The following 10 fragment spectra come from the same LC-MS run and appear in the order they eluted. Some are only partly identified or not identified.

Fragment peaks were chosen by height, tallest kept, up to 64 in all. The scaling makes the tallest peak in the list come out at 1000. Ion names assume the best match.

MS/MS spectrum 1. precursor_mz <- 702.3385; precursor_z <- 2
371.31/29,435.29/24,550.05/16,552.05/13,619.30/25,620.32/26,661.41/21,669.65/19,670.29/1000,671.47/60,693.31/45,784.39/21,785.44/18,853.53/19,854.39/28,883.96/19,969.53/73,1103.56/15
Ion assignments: 435.29 [y3+], 854.39 [b6+], 969.53 [b7+], 661.41 [y5-H2O+], 620.32 [b4-H2O+], 693.31 [p-H2O++]
Proposed peptide: [+229.1629]-SYSASEDM[+15.9949]IR
Conf.: tentative, 60%
Neutral mass: 1402.662 Da

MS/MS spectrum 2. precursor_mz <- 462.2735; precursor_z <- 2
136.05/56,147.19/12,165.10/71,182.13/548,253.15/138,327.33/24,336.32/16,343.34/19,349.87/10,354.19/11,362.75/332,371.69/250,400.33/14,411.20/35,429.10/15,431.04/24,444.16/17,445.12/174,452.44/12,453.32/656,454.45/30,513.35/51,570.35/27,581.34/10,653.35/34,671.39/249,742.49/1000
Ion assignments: 182.13 [y1+], 253.15 [y2+], 354.19 [y3+], 411.20 [y4+], 400.33 [b2+], 513.35 [b3+], 570.35 [b4+], 671.39 [b5+], 742.49 [b6+], 165.10 [y1-NH3+], 653.35 [b5-H2O+], 453.32 [p-H2O++], 136.05 [immonium Y]
Proposed peptide: [+229.1629]-LGLGTAY
Conf.: firm, 99%
Calculated mass: 922.5327 Da
Neutral mass: 922.532 Da
Specificity: one end was not made by the enzyme
Stretches of unproven order: L1-G2

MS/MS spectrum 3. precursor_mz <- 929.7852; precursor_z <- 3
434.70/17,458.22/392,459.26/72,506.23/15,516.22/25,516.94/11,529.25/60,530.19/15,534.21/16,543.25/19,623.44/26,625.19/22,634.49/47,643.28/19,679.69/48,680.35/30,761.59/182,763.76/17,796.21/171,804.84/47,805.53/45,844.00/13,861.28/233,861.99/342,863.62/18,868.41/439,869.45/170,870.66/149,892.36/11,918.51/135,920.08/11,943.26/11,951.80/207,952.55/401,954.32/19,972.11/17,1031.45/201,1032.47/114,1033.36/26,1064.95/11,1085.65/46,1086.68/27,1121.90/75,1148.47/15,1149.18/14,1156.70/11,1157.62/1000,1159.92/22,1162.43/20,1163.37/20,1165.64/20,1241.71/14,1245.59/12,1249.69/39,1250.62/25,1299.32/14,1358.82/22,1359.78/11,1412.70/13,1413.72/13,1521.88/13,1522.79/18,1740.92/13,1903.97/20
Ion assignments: 458.22 [y4+], 529.25 [y5+], 868.41 [y8+], 1031.45 [y9+], 516.22 [y9++], 1085.65 [b8+], 1245.59 [b9+], 623.44 [b9++], 1358.82 [b10+], 761.59 [b11++], 804.84 [b12++], 796.21 [b12-H2O++], 459.26 [y4+ M+1], 530.19 [y5+ M+1], 869.45 [y8+ M+1], 1032.47 [y9+ M+1], 1086.68 [b8+ M+1], 1359.78 [b10+ M+1]
Proposed peptide: [+229.1629]-VNNAQDTIC[+57.0215]IYSM[+15.9949]YPQNAPADR isolated at M+1
Conf.: fair, 80%
Not ruled out: [+229.1629]-VNNAQDTIC[+57.0215]IYSM[+15.9949]YPQ[+0.9840]NAPADR [speculative, 5%]
Neutral mass: 2786.334 Da (M+1 peak)

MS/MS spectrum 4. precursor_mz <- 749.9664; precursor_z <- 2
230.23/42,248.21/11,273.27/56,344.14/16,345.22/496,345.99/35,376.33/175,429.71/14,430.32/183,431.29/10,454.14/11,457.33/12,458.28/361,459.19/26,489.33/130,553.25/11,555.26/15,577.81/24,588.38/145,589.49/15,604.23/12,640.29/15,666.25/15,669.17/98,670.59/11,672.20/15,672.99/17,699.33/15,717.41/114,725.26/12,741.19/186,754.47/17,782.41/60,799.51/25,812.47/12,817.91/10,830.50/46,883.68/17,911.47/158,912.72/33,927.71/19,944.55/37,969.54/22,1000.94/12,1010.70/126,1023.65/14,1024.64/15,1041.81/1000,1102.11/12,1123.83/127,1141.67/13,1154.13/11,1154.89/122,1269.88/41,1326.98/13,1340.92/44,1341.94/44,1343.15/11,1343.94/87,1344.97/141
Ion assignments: 376.33 [y1+], 489.33 [y2+], 588.38 [y3+], 717.41 [y4+], 830.50 [y5+], 944.55 [y6+], 1041.81 [y7+], 1154.89 [y8+], 577.81 [y8++], 345.22 [b1+], 458.28 [b2+], 669.17 [b4+], 782.41 [b5+], 911.47 [b6+], 1010.70 [b7+], 430.32 [a2+], 741.19 [p-H2O++], 459.19 [b2+ M+1], 589.49 [y3+ M+1]
Proposed peptide: [+229.1629]-DIPNLQ[+0.9840]VIK[+229.1629]
Conf.: firm, 99%
Calculated mass: 1497.9172 Da
Neutral mass: 1497.918 Da
Stretches of unproven order: none

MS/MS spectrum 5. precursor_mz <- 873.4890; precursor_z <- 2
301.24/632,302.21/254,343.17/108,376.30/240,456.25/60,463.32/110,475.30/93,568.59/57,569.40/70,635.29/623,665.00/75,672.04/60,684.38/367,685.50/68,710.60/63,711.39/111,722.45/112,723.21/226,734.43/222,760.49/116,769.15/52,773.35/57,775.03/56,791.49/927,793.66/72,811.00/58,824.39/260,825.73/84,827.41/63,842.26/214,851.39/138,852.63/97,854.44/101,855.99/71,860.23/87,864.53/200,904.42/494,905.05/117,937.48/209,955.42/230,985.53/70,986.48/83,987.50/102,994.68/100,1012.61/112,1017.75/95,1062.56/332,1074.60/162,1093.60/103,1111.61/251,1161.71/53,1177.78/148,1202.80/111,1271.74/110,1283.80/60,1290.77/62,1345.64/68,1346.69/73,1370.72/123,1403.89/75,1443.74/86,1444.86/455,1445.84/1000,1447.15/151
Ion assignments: 376.30 [y1+], 475.30 [y2+], 635.29 [y3+], 734.43 [y4+], 791.49 [y5+], 904.42 [y6+], 1017.75 [y7+], 1074.60 [y8+], 1202.80 [y9+], 1444.86 [y11+], 723.21 [y11++], 842.26 [b8+], 955.42 [b9+], 1012.61 [b10+], 1111.61 [b11+], 1271.74 [b12+], 1370.72 [b13+], 773.35 [y5-H2O+], 711.39 [b7-H2O+], 824.39 [b8-H2O+], 937.48 [b9-H2O+], 994.68 [b10-H2O+], 1093.60 [b11-H2O+], 864.53 [p-H2O++]
Proposed peptide: SVDLEQGILGVC[+57.0215]VK[+229.1629]
Conf.: firm, 99%
Calculated mass: 1744.9596 Da
Neutral mass: 1744.963 Da
Stretches of unproven order: S1-D3, L4-E5

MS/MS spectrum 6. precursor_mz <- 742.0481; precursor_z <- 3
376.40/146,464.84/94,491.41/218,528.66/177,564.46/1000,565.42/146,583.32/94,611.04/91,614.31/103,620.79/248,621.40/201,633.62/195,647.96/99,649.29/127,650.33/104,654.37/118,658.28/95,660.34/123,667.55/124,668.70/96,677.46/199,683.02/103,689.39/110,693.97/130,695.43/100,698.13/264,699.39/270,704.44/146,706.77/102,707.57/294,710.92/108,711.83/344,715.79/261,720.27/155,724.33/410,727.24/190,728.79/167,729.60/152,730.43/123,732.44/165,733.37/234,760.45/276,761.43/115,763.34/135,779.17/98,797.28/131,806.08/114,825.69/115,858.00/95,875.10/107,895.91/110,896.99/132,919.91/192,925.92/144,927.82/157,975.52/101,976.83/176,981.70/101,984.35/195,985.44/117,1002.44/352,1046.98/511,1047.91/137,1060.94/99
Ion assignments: 376.40 [y4+], 699.39 [y6+], 984.35 [y9+], 760.45 [b5+], 564.46 [b9++], 975.52 [b16++], 1046.98 [b18++], 1002.44 [b17-H2O++], 761.43 [b5+ M+1], 985.44 [y9+ M+1]
Proposed peptide: [+229.1629]-FIAAQPAQALGDIC[+57.0215]YTAAN
Conf.: good, 90%
Calculated mass: 2223.1197 Da
Neutral mass: 2223.122 Da
Specificity: one end was not made by the enzyme
Stretches of unproven order: F1-Q5, P6-A9, G11-I13, C14-Y15

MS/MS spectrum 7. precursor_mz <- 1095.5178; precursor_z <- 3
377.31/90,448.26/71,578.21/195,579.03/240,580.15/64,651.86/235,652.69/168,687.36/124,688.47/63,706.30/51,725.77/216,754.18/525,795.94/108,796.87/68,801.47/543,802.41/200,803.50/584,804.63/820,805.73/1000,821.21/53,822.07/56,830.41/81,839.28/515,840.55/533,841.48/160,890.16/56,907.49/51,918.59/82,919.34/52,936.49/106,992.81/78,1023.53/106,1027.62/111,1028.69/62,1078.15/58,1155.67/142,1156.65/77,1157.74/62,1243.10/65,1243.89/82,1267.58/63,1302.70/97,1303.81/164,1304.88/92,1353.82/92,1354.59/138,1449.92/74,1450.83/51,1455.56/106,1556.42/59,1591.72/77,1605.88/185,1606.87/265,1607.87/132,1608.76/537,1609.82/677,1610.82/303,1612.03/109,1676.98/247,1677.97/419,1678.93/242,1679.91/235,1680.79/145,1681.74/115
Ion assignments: 377.31 [y3+], 448.26 [y4+], 936.49 [y9+], 1023.53 [y10+], 1608.76 [y16+], 804.63 [y16++], 840.55 [y17++], 890.16 [y18++], 918.59 [y19++], 687.36 [b4+], 801.47 [b5+], 1027.62 [b7+], 1155.67 [b9+], 1302.70 [b10+], 651.86 [b10++], 1449.92 [b11+], 754.18 [b12++], 1605.88 [b13+], 1676.98 [b14+], 839.28 [b14++], 1353.82 [b25++], 1591.72 [y16-NH3+], 795.94 [y16-H2O++], 803.50 [y8-H2O+ or b13++], 688.47 [b4+ M+1], 802.41 [b5+ M+1], 1028.69 [b7+ M+1], 1156.65 [b9+ M+1], 1450.83 [b11+ M+1]
Proposed peptide: [+229.1629]-LC[+57.0215]ALNPEAGFFGVAPGTSNESN[+0.9840]GNAMAAMR
Conf.: fair, 80%
Not ruled out: [+229.1629]-LC[+57.0215]ALNPEAGFFGVAPGTSNESNGN[+0.9840]AMAAMR [speculative, 10%]
Neutral mass: 3283.532 Da

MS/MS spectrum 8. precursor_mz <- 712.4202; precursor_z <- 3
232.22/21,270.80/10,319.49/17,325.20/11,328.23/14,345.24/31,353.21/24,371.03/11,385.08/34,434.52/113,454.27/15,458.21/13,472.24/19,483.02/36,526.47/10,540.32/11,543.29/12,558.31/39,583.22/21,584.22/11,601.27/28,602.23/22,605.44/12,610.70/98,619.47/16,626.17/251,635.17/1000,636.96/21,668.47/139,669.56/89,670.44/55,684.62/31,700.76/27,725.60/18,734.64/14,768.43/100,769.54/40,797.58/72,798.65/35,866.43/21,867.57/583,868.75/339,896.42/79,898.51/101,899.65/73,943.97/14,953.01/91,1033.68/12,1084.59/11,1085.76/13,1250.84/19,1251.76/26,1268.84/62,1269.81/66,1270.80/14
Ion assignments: 232.22 [y2+], 345.24 [y3+], 668.47 [y6+], 797.58 [y7+], 898.51 [y8+], 1084.59 [y9+], 1268.84 [y11+], 635.17 [y11++], 684.62 [y12++], 558.31 [b3+], 768.43 [b5+], 867.57 [b6+], 434.52 [b6++], 953.01 [b15++], 1251.76 [y11-NH3+], 610.70 [b9-H2O++], 626.17 [y11-H2O++ or y11-NH3++], 769.54 [b5+ M+1], 798.65 [y7+ M+1], 868.75 [b6+ M+1], 899.65 [y8+ M+1]
Proposed peptide: [+229.1629]-NITPLVPSWTQ[+0.9840]PIIIGR
Conf.: firm, 98%
Calculated mass: 2134.2353 Da
Neutral mass: 2134.239 Da
Stretches of unproven order: N1-T3, P4-L5, P7-S8, P12-I14, G16-R17

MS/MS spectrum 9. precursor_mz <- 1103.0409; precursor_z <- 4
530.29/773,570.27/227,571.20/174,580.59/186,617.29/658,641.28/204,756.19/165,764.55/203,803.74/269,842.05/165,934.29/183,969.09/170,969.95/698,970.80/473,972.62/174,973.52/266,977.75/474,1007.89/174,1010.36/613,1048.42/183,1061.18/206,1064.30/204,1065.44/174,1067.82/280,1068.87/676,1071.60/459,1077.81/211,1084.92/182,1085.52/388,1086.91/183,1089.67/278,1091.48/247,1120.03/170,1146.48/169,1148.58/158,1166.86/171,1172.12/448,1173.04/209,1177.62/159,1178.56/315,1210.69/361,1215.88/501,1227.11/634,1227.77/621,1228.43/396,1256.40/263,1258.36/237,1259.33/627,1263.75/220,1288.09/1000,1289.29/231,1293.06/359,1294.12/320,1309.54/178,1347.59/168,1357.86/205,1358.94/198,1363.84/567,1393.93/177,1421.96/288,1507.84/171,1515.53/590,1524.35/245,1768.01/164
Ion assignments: 530.29 [y3+], 617.29 [y4+], 764.55 [y5+], 1227.11 [y21++], 1357.86 [y23++], 1256.40 [y33+++], 570.27 [b3+], 641.28 [b4+], 1363.84 [b10+], 1086.91 [b18++], 972.62 [y7-H2O+], 973.52 [b7+ or y7-NH3+]
Proposed peptide: [+229.1629]-QLVAN[+0.9840]GC[+57.0215]MC[+57.0215]VGEGSNM[+15.9949]GC[+57.0215]TPEAIEVLQHAGLLFSPGK[+229.1629] isolated at M+2
Conf.: fair, 75%
Neutral mass: 4408.134 Da (M+2 peak)

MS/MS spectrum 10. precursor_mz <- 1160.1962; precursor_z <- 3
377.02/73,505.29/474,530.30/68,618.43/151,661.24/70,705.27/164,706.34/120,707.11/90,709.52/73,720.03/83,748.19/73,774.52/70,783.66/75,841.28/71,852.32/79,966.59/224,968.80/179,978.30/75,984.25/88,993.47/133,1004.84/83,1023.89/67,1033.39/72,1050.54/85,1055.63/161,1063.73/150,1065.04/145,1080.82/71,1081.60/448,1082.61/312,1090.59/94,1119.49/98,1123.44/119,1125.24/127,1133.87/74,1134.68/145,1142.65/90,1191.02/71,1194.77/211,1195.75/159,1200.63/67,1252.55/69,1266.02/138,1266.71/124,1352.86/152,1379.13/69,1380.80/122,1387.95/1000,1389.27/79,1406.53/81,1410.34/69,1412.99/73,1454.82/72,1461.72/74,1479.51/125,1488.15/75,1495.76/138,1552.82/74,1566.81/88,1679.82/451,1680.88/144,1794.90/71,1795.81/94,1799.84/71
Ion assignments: 505.29 [y2+], 618.43 [y3+], 966.59 [y6+], 1081.60 [y7+], 1194.77 [y8+], 1266.02 [y9+], 1352.86 [y10+], 1799.84 [y14+], 530.30 [b3+], 661.24 [b4+], 1123.44 [b8+], 1252.55 [b9+], 1380.80 [b10+], 1495.76 [b11+], 1566.81 [b12+], 1679.82 [b13+], 1794.90 [b14+], 978.30 [b15++], 1387.95 [b23++], 1063.73 [y7-H2O+], 1082.61 [y7+ M+1], 1195.75 [y8+ M+1], 1680.88 [b13+ M+1], 1795.81 [b14+ M+1]
Proposed peptide: [+229.1629]-NADMSEDMQ[+0.9840]QDAIDC[+57.0215]ATSALDNFSIEK[+229.1629]
Conf.: fair, 65%
Not ruled out: [+229.1629]-NADMSEDMQQ[+0.9840]DAIDC[+57.0215]ATSALDNFSIEK[+229.1629] [speculative, 15%]; [+229.1629]-N[+0.9840]ADMSEDMQQDAIDC[+57.0215]ATSALDNFSIEK[+229.1629] [speculative, 5%]
Neutral mass: 3477.567 Da

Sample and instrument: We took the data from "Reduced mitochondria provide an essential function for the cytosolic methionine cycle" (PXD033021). Species: Paratrimastix pyriformis. Sample details: material: cells; tmt channels: differential centrifugation subcellular fractions (LOPIT). Protease for the digest: trypsin. Instrument used: Orbitrap Fusion. Fragmentation used: CID. MS2 resolution: low (0.5 m/z tolerance).